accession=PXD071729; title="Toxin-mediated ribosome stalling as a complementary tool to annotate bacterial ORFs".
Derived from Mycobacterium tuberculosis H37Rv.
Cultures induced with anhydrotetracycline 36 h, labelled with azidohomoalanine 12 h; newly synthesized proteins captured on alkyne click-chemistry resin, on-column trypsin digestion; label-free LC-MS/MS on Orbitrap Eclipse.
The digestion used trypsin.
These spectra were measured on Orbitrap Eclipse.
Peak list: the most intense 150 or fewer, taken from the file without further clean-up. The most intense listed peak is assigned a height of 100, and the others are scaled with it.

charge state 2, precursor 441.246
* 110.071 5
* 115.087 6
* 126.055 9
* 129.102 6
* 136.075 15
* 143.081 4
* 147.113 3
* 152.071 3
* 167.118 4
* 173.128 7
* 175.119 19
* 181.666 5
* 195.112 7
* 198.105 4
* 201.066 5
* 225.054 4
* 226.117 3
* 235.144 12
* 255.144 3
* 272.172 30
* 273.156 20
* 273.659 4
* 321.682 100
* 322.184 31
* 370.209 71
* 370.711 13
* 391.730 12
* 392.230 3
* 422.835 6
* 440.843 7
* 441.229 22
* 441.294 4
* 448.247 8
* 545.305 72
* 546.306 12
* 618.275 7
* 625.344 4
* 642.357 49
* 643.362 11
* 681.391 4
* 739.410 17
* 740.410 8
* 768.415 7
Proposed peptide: AAPPPATTR
ID confidence: 0.99
Other candidates: -
Theoretical neutral mass: 880.4767 Da; Matched intensity: 71%; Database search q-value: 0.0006; Precursor neutral mass: 880.477 Da; Order not fixed by the main ion series: A6-T8
Annotated peaks: y1+ 175.119 | y4+ 448.247 | y5+ 545.305 | y5++ 273.156 | y6+ 642.357 | y6++ 321.682 | y7+ 739.410 | y7++ 370.209 | b2+ 143.081 | a2+ 115.087 | int(PP-CO) 167.118 | int(PP) 195.112 | y5++ iso1 273.659 | y6++ iso1 322.184 | y7++ iso1 370.711 | y5+ iso1 546.306 | y6+ iso1 643.362 | y7+ iso1 740.410